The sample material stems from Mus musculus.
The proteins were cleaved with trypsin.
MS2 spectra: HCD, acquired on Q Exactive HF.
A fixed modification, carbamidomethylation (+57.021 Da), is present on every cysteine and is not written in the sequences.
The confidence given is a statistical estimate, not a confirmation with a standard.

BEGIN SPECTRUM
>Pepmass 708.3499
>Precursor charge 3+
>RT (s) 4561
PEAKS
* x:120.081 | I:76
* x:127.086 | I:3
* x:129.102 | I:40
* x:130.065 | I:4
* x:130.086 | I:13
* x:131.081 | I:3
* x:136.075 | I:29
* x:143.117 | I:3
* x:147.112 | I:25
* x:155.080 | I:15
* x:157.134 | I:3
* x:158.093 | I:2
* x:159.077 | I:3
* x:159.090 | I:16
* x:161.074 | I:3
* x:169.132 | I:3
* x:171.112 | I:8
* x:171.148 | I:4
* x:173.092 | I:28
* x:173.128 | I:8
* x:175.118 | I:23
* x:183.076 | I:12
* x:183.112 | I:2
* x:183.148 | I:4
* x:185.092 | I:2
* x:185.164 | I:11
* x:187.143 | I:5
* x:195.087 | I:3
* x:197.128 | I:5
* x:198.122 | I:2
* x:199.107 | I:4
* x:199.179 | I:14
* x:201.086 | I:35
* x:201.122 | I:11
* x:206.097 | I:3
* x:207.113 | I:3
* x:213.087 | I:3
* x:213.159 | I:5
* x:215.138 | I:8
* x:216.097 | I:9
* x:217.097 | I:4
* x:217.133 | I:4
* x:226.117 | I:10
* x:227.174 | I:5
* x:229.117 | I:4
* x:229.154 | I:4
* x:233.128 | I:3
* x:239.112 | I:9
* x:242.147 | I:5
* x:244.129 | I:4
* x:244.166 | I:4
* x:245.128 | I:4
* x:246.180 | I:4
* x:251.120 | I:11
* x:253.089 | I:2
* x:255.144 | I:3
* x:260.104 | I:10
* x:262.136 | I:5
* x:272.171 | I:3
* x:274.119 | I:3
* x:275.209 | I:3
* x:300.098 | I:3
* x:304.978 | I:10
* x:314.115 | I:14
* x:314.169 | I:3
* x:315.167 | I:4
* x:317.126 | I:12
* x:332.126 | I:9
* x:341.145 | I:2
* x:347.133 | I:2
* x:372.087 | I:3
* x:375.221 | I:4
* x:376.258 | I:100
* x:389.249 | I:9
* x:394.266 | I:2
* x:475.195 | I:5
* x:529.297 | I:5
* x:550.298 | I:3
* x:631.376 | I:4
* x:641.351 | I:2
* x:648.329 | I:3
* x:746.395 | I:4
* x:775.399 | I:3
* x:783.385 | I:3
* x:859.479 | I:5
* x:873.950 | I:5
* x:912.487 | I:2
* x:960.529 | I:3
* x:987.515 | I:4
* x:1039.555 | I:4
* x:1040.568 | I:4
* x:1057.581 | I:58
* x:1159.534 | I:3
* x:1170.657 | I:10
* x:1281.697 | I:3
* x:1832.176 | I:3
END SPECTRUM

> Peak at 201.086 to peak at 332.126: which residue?
That is a gap of 131.040, so it matches methionine (M) (residue mass 131.040).

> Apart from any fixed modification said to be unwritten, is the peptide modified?
No, none to report.

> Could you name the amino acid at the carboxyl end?
The residue is lysine (K).

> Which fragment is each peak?
147.112 (y1 +K) | 275.209 (y2 +K) | 389.249 (y3 +N) | 631.376 (y5 +EI) | 746.395 (y6 +D) | 859.479 (y7 +L) | 960.529 (y8 +T) | 1057.581 (y9 +P) | 529.297 (y9²⁺) | 1170.657 (y10 +L) | 201.086 (b2 +EA) | 332.126 (b3 +M) | 129.102 (y1-H2O) | 130.086 (y1-NH3) | 1040.568 (y9-NH3) | 1281.697 (y11-NH3) | 641.351 (y11-NH3²⁺) | 183.076 (b2-H2O) | 314.115 (b3-H2O) | 173.092 (a2) | 216.097 (int SAG) | 260.104 (int AGM) | 317.126 (int GMQ) | 120.081 (imm F)

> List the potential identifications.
{"EAMFSAGMQLPTLDEINKK": "very strong"}

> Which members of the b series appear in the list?
b2 and b3.

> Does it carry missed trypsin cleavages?
1 in total, after K18.

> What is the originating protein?
RNA polymerase-associated protein RTF1 homolog (Rtf1, A2AQ19), residues 462 to 480.

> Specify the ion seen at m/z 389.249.
For m/z 389.249, the assignment is y3: the last 3 residues (NKK), charge 1+.